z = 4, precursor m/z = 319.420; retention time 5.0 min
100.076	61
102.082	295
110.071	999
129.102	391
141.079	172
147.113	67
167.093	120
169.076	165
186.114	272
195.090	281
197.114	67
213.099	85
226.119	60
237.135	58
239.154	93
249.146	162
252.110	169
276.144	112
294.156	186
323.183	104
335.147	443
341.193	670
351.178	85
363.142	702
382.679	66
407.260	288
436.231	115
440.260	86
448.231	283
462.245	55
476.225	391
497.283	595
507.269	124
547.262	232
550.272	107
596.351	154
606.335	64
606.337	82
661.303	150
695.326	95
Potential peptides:
- EGGHLANVGVHGK, high, 90%
Observed mass: 1273.651 Da
Stretches of unproven order: E1-N7, H11-G12
Interpreted peaks:
mz,ion
110.07,imm H
363.14,b4-H2O
341.19,y3
497.28,y5
129.10,y1-H2O
476.23,b5-H2O
547.26,b6-H2O
294.16,internal-GVH
252.11,internal-GGH
249.15,y5++
596.35,y6
661.30,b7-H2O
436.23,internal-HLAN
323.18,y3-H2O
440.26,y4
351.18,internal-GVHG
147.11,y1
237.14,internal-VH

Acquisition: Digested with trypsin.